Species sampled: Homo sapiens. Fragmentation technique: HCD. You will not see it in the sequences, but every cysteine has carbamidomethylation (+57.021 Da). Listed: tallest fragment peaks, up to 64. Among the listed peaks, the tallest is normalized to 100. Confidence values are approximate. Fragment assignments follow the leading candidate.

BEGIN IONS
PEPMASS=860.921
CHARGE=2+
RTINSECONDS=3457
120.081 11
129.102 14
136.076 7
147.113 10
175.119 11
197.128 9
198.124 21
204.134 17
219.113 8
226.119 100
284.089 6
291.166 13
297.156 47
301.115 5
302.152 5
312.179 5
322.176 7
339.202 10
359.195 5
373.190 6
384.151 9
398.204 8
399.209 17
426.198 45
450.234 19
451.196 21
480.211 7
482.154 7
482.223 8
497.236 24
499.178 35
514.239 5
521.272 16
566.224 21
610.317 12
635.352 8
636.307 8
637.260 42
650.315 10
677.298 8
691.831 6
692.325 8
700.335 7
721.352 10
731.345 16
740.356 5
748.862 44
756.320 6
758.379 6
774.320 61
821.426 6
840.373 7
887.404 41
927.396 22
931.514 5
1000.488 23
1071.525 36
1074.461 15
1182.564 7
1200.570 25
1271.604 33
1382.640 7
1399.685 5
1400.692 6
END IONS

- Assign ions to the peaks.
  226.119 = int PQ, 774.320 = y7, 297.156 = int PQA, 426.198 = int PQAE, 748.862 = y14 2+, 637.260 = y6, 887.404 = y8, 1071.525 = y10, 1271.604 = y12, 1200.570 = y11, 497.236 = int PQAEA, 1000.488 = y9, 566.224 = y5, 198.124 = int PQ-CO, 451.196 = y4, 450.234 = b4, 204.134 = y2, 521.272 = b5, 129.102 = y1-H2O, 291.166 = y3, 610.317 = int PQAEAL, 650.315 = b6, 339.202 = int IPQ, 721.352 = b7, 147.113 = y1, 197.128 = a2, 636.307 = y12 2+, 1382.640 = y13-NH3, 1182.564 = y11-H2O, 322.176 = b3, 700.335 = y13 2+

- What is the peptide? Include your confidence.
  (-17.03)-QIPQAEALLHADCSGK [high, 99%]

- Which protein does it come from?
  Tapasin-related protein (TAPBPL, Q9BX59), residues 103 to 118.